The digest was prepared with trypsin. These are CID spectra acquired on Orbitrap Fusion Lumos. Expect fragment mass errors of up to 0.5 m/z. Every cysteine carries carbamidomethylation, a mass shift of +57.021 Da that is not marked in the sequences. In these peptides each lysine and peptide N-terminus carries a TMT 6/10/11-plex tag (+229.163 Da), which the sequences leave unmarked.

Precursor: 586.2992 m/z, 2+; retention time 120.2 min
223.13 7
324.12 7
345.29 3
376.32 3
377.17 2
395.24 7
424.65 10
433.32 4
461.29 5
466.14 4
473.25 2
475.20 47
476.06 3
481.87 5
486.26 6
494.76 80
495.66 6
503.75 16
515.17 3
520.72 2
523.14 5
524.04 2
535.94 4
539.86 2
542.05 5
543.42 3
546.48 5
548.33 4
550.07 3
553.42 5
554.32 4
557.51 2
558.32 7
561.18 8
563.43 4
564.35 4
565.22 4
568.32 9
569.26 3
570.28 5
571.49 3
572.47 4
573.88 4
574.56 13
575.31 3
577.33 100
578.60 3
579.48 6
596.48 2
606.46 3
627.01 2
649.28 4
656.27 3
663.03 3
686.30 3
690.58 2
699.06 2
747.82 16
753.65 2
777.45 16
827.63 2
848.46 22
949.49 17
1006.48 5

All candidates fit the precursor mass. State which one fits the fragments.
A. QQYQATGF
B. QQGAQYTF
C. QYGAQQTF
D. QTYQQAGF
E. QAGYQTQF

Candidate A. Matched fragment ions of the b and y series: 11 for A, 5 for B, 6 for C, 4 for D and 7 for E.

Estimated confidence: 0.99
Matched peaks:
| m/z | ion |
|---|---|
| 577.33 | prec-H2O^2+ |
| 848.46 | b(5) |
| 949.49 | b(6) |
| 777.45 | b(4) |
| 324.12 | y(3) |
| 395.24 | y(4) |
| 223.13 | y(2) |
| 486.26 | b(2) |
| 1006.48 | b(7) |
| 649.28 | b(3) |
| 686.30 | y(6) |